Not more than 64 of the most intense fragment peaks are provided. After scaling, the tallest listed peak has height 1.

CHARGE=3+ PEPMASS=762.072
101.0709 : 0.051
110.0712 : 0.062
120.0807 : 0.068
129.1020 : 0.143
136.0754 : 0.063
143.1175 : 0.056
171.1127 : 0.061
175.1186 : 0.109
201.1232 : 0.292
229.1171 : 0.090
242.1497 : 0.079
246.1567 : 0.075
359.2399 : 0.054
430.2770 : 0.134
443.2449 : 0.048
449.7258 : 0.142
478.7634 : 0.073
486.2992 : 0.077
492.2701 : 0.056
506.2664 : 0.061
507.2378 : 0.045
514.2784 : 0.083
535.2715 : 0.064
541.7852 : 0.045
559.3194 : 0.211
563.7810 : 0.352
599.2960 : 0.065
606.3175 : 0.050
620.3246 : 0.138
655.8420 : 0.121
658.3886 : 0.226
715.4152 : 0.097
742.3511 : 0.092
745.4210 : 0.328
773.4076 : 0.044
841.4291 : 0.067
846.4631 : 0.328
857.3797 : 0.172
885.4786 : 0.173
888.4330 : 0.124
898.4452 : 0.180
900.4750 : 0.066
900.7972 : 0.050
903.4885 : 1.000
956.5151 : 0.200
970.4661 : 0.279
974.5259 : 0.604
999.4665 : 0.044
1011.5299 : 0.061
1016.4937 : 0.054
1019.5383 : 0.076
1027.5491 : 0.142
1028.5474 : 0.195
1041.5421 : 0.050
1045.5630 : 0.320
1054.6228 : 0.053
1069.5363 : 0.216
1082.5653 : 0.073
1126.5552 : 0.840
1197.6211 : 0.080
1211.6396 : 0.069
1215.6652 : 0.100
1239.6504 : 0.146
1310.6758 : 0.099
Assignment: DIPDRMEIVGLAAGTSVEALAR (confidence 99%)
Chemical formula: C97H166N28O33S; Monoisotopic mass: 2283.1893 Da; Share of listed intensity explained: 80%; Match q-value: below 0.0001; Protein match: 1-deoxy-D-xylulose 5-phosphate reductoisomerase (dxr, B2UMJ9); Protein positions: 25-46; Organism: Akkermansia muciniphila
Fragment ions:
101.0709 : 0.051 [unassigned]
110.0712 : 0.062 [unassigned]
120.0807 : 0.068 [unassigned]
129.1020 : 0.143 [unassigned]
136.0754 : 0.063 [unassigned]
143.1175 : 0.056 [internal GL-CO]
171.1127 : 0.061 [internal GL]
175.1186 : 0.109 [y1]
201.1232 : 0.292 [a2]
229.1171 : 0.090 [b2]
242.1497 : 0.079 [internal GLA]
246.1567 : 0.075 [y2]
359.2399 : 0.054 [y3]
430.2770 : 0.134 [y4]
443.2449 : 0.048 [y9-H2O^2]
449.7258 : 0.142 [unassigned]
478.7634 : 0.073 [y10-H2O^2]
486.2992 : 0.077 [unassigned]
492.2701 : 0.056 [unassigned]
506.2664 : 0.061 [unassigned]
507.2378 : 0.045 [unassigned]
514.2784 : 0.083 [y11-H2O^2]
535.2715 : 0.064 [b9^2]
541.7852 : 0.045 [unassigned]
559.3194 : 0.211 [y5]
563.7810 : 0.352 [b10^2]
599.2960 : 0.065 [unassigned]
606.3175 : 0.050 [unassigned]
620.3246 : 0.138 [b11^2]
655.8420 : 0.121 [b12^2]
658.3886 : 0.226 [y6]
715.4152 : 0.097 [unassigned]
742.3511 : 0.092 [internal PDRMEI]
745.4210 : 0.328 [y7]
773.4076 : 0.044 [unassigned]
841.4291 : 0.067 [unassigned]
846.4631 : 0.328 [y8]
857.3797 : 0.172 [b7]
885.4786 : 0.173 [y9-H2O]
888.4330 : 0.124 [unassigned]
898.4452 : 0.180 [unassigned]
900.4750 : 0.066 [unassigned]
900.7972 : 0.050 [unassigned]
903.4885 : 1.000 [y9]
956.5151 : 0.200 [y10-H2O]
970.4661 : 0.279 [b8]
974.5259 : 0.604 [y10]
999.4665 : 0.044 [unassigned]
1011.5299 : 0.061 [unassigned]
1016.4937 : 0.054 [unassigned]
1019.5383 : 0.076 [y20-H2O^2]
1027.5491 : 0.142 [y11-H2O]
1028.5474 : 0.195 [y20^2]
1041.5421 : 0.050 [a9]
1045.5630 : 0.320 [y11]
1054.6228 : 0.053 [unassigned]
1069.5363 : 0.216 [b9]
1082.5653 : 0.073 [unassigned]
1126.5552 : 0.840 [b10]
1197.6211 : 0.080 [unassigned]
1211.6396 : 0.069 [a11]
1215.6652 : 0.100 [y13]
1239.6504 : 0.146 [b11]
1310.6758 : 0.099 [b12]

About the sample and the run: The sample is from Akkermansia muciniphila ATCC BAA-835. Sample conditions: strain: MucT (ATCC BAA-835); material: cells; medium: basal medium; treatment: vehicle control; time: 21 h. Enzyme used for proteolysis: trypsin. Precursors were fragmented using HCD; instrument: Orbitrap Exploris 480.